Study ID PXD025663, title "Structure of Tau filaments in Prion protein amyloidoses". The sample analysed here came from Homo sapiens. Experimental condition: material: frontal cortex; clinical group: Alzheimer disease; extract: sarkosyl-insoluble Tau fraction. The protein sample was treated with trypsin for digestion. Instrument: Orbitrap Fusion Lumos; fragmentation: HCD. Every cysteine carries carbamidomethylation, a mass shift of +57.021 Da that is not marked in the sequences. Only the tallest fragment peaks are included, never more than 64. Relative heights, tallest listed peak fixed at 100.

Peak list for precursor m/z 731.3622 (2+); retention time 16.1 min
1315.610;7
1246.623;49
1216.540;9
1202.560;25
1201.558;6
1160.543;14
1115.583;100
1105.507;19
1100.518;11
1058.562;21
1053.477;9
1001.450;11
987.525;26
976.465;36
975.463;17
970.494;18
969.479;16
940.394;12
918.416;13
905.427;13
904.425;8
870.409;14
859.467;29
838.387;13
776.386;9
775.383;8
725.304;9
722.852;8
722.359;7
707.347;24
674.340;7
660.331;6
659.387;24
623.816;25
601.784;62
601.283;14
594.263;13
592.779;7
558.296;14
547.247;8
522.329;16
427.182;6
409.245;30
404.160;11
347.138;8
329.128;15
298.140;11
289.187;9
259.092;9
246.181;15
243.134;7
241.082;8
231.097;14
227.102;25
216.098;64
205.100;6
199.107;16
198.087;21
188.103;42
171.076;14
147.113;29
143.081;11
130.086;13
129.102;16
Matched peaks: 147.113 [y1], 246.181 [y2], 409.245 [y3], 522.329 [y4], 659.387 [y5], 859.467 [y7], 987.525 [y8], 1058.562 [y9], 1115.583 [y10], 558.296 [y10++], 1246.623 [y11], 623.816 [y11++], 674.340 [y12++], 216.098 [b2], 347.138 [b3], 404.160 [b4], 940.394 [b9], 1053.477 [b10], 1216.540 [b11], 1315.610 [b12], 129.102 [y1-H2O], 130.086 [y1-NH3], 970.494 [y8-NH3], 198.087 [b2-H2O], 329.128 [b3-H2O], 188.103 [a2], 722.359 [precursor-H2O++], 722.852 [precursor-NH3++]
Best match: NTMGAQEAHIYVK, 99%
Mods: none | Precursor error: +1.1 ppm | Explained intensity: 56% | Bonds covered: 11 of 12 | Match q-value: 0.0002 | Protein: Opalin (OPALIN, Q96PE5) | Position in protein: 94-106 | Protein's organism: Homo sapiens | Measured neutral mass: 1460.710 Da | Order not fixed by the main ion series: E7-A8